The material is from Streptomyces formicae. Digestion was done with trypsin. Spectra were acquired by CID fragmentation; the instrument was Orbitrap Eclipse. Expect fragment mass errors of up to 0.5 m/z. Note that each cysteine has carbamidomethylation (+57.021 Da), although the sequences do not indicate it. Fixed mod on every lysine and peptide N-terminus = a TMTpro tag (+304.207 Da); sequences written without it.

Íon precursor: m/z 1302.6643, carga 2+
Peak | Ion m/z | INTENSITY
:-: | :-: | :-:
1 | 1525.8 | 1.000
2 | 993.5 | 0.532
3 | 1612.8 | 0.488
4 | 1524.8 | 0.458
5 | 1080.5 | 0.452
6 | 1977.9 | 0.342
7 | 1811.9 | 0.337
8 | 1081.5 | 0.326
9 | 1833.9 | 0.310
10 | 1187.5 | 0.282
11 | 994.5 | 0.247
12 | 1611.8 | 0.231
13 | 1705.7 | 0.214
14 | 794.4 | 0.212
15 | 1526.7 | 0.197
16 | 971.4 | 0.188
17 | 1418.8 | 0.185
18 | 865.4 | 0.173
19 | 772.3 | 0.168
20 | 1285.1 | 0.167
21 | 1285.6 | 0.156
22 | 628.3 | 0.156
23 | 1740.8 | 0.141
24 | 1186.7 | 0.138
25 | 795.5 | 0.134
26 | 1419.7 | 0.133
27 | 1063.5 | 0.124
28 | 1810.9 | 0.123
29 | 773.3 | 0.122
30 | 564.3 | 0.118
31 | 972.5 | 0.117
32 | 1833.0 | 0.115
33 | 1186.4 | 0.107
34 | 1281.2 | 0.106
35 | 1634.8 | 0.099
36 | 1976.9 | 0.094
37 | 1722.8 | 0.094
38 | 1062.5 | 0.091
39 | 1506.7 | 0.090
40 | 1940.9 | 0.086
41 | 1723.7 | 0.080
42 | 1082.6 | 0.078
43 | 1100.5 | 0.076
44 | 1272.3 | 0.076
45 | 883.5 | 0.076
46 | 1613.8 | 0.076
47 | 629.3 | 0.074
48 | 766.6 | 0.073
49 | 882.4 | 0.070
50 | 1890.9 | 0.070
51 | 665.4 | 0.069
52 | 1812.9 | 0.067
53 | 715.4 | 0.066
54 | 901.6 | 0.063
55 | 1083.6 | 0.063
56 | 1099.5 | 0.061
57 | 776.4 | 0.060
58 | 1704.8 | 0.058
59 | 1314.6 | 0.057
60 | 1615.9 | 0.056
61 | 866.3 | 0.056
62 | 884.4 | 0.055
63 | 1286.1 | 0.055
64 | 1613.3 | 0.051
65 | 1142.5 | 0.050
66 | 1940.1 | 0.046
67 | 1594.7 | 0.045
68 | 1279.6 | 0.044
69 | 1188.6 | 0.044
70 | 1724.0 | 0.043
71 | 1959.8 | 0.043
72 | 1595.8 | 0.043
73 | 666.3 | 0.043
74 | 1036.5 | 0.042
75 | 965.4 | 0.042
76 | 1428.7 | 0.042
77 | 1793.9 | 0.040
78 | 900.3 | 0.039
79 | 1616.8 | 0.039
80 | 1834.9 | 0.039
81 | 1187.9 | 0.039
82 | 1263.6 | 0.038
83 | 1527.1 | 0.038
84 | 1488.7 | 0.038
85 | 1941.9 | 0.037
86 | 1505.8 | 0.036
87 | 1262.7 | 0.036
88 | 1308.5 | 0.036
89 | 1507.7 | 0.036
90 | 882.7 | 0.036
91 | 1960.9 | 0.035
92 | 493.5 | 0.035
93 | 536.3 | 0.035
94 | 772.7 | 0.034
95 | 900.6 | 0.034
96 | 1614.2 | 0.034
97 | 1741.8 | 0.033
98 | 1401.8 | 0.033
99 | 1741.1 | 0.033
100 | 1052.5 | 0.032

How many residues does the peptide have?
23 residues in total.

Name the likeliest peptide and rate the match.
{"STATEAQSPLQSQAQGSPADVAR": "99%"}

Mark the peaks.
628.3 y6, 715.4 y7 +S, 772.3 y8 +G, 900.3 y9 +Q, 971.4 y10 +A, 1099.5 y11 +Q, 1186.7 y12 +S, 1314.6 y13 +Q, 1524.8 y15 +PL, 1611.8 y16 +S, 1810.9 y18 +AQ, 564.3 b3 +STA, 665.4 b4 +T, 794.4 b5 +E, 865.4 b6 +A, 993.5 b7 +Q, 1080.5 b8 +S, 1418.8 b11 +PLQ, 1505.8 b12 +S, 1704.8 b14 +QA, 1833.0 b15 +Q, 1976.9 b17 +GS, 882.4 y9-H2O, 1506.7 y15-H2O, 1594.7 y16-NH3, 1722.8 y17-NH3, 1793.9 y18-NH3, 776.4 b5-H2O, 1062.5 b8-H2O, 1063.5 b8-NH3, 1488.7 b12-NH3, 1615.9 b13-H2O, 1959.8 b17-NH3, 536.3 a3, 965.4 a7, 1052.5 a8, 1262.7 a10, 629.3 y6 13C, 795.5 b5 13C, 866.3 b6 13C, 972.5 y10 13C, 994.5 b7 13C, 1081.5 b8 13C, 1419.7 b11 13C, 1595.8 y16-NH3 13C, 1723.7 y17-NH3 13C, 1960.9 b17-NH3 13C

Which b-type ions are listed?
b3, b4, b5, b6, b7, b8, b11, b12, b14, b15 and b17.

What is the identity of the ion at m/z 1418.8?
Peak m/z 1418.8 -> b11: the first 11 residues (STATEAQSPLQ), charge 1+.